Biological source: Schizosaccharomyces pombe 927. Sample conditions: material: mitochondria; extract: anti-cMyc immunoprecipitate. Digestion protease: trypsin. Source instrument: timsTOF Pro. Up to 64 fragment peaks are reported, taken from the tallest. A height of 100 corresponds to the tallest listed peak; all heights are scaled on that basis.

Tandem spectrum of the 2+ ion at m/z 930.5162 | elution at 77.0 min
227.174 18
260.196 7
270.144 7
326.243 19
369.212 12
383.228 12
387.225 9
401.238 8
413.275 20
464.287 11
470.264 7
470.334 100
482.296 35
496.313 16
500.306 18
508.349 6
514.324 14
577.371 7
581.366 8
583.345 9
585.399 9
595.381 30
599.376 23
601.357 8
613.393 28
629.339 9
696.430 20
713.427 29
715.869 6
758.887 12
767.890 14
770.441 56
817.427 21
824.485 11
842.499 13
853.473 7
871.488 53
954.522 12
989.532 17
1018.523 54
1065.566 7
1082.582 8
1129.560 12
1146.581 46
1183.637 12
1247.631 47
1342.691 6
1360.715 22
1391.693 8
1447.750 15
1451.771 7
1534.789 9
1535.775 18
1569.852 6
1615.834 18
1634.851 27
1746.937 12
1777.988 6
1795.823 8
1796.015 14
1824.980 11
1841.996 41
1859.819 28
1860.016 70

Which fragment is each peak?
260.196 is y2; 470.334 is y4; 599.376 is y5; 770.441 is y7; 871.488 is y8; 1018.523 is y9; 1146.581 is y10; 1247.631 is y11; 1360.715 is y12; 1447.750 is y13; 1534.789 is y14; 767.890 is y14^2; 817.427 is y15^2; 1746.937 is y16; 227.174 is b2; 326.243 is b3; 413.275 is b4; 500.306 is b5; 613.393 is b6; 842.499 is b8; 989.532 is b9; 581.366 is y5-18; 853.473 is y8-18; 954.522 is y9-64; 1082.582 is y10-64; 1129.560 is y10-17; 1183.637 is y11-64; 1342.691 is y12-18; 715.869 is y13-17^2; 758.887 is y14-18^2; 1569.852 is y15-64; 1615.834 is y15-18; 482.296 is b5-18; 595.381 is b6-18; 696.430 is b7-18; 824.485 is b8-18; 585.399 is a6; 1860.016 is precursor; 387.225 is int LVSS

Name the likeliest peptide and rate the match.
- ILVSSLTQM[Oxidation]TGNEPLLK (0.99)

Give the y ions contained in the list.
y2, y4, y5, y7, y8, y9, y10, y11, y12, y13, y14, y15 and y16.

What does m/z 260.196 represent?
At m/z 260.196 the ion is y2, which denotes the last 2 residues (LK), charge 1+.